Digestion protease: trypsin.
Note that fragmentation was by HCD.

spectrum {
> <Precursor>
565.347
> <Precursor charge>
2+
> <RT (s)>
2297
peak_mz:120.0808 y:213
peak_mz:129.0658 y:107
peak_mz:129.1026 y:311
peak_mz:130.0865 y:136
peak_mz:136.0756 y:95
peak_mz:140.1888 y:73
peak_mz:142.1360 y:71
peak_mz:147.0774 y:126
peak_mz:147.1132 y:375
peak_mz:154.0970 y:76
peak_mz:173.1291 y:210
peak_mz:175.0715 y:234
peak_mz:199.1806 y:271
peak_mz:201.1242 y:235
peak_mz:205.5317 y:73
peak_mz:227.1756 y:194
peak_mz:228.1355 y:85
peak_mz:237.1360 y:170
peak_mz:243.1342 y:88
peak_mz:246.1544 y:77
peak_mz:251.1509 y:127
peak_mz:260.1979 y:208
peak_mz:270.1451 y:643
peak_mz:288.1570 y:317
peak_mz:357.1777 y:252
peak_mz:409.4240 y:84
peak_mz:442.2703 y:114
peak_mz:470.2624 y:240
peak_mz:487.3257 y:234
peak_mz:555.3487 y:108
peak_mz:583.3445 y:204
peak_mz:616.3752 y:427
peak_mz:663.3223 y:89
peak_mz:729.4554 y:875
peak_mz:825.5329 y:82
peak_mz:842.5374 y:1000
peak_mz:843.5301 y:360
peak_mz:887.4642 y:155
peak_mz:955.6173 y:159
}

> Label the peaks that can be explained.
- y1, 147.1132
- y2, 260.1979
- y4, 487.3257
- y5, 616.3752
- y6, 729.4554
- y7, 842.5374
- y8, 955.6173
- b2, 175.0715
- b3, 288.1570
- y1-H2O, 129.1026
- y1-NH3, 130.0865
- b3-H2O, 270.1451
- a2, 147.0774
- int. SI-CO, 173.1291
- int. II-CO, 199.1806
- int. SI, 201.1242
- int. II, 227.1756
- int. NL, 228.1355
- int. LE, 243.1342
- int. LEN, 357.1777
- int. ILEN, 470.2624

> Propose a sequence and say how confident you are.
- SSIILENLLK, 99%

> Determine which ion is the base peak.
The signal at m/z 842.5374 is annotated y7: the last 7 residues (ILENLLK), charge 1+.

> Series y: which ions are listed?
y1, y2, y4, y5, y6, y7 and y8.

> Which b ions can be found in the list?
b2 and b3.